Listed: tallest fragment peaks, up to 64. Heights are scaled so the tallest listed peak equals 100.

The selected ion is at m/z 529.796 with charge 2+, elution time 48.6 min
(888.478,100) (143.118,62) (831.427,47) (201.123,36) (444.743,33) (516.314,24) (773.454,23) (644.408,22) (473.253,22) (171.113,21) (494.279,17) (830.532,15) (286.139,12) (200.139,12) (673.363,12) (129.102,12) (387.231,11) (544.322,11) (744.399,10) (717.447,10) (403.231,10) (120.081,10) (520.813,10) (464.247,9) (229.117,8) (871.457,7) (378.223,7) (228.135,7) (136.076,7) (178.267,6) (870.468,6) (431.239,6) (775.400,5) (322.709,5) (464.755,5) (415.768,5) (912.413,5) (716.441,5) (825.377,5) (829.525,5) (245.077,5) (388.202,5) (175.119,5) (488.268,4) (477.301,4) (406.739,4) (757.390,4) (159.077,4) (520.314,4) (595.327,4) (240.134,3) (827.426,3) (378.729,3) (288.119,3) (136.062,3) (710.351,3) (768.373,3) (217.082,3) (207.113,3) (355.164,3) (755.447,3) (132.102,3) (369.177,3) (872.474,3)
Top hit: AVDEKLRDL (99%)
Theoretical neutral mass: 1057.5768 Da
Backbone bonds with an ion: 8 of 8
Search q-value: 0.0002
Source protein: Apolipoprotein C-II (APOC2, P02655)
Location: 66-74
Protein's organism: Homo sapiens
Measured neutral mass: 1057.577 Da
Order not fixed by the main ion series: none
Ion assignments:
y1: 132.10
y3: 403.23
y4: 516.31
y5: 644.41
y5++: 322.71
y6: 773.45
y6++: 387.23
y7: 888.48
y7++: 444.74
y8++: 494.28
b2: 171.11
b3: 286.14
b7++: 406.74
b8++: 464.25
y2-H2O: 229.12
y6-H2O: 755.45
y6-H2O++: 378.22
y7-H2O: 870.47
y7-NH3: 871.46
a2: 143.12
internal DE-CO: 217.08
internal DE: 245.08

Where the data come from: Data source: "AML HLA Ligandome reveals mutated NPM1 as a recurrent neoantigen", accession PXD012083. Source organism: Homo sapiens. The sample: clinical group: acute myeloid leukemia; extract: HLA-bound peptides (immunoprecipitation). The peptides went into the measurement without being digested by a protease. Which fragmentation method? HCD.